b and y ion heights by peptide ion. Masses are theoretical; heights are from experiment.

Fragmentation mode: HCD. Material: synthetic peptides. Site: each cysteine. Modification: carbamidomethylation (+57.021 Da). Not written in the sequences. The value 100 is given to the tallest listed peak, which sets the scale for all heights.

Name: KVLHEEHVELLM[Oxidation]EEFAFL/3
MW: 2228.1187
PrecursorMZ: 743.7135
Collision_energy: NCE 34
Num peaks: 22
132.102 41 y1
228.171 4 b2
279.170 100 y2
341.255 6 b3
437.233 3 b7++
478.314 6 b4
486.767 4 b8++
551.288 41 b9++
607.356 6 b5
607.830 56 b10++
664.372 56 b11++
736.399 4 b6
737.890 52 b12++
802.411 61 b13++
866.932 73 b14++
873.458 11 b7
940.467 19 b15++
972.526 10 b8
975.985 16 b16++
1101.569 11 b9
1214.653 10 b10
1327.737 9 b11

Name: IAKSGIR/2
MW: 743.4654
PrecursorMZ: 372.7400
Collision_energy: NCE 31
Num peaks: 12
175.119 33 y1
185.128 14 b2
280.679 22 y5++
288.203 3 y2
313.223 1 b3
316.198 20 y6++
345.224 14 y3
400.255 1 b4
432.257 100 y4
457.277 1 b5
560.352 69 y5
631.389 82 y6

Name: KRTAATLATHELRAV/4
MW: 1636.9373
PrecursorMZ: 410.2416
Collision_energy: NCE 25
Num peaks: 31
118.086 3 y1
229.148 4 b4++
264.666 10 b5++
315.190 10 b6++
337.198 9 y9+++
345.224 3 y3
351.205 18 b10+++
362.709 35 y6++
370.880 22 y10+++
371.732 6 b7++
394.219 14 b11+++
394.559 8 y11+++
407.251 7 b8++
413.233 24 y7++
448.751 100 y8++
457.288 5 b4
457.775 8 b9++
458.309 30 y4
503.955 14 y14+++
505.293 91 y9++
507.627 2 b14+++
526.304 4 b10++
528.325 9 b5
555.817 69 y10++
587.351 47 y5
591.336 17 y11++
629.373 4 b6
724.410 6 y6
725.418 4 b13++
825.458 4 y7
896.495 3 y8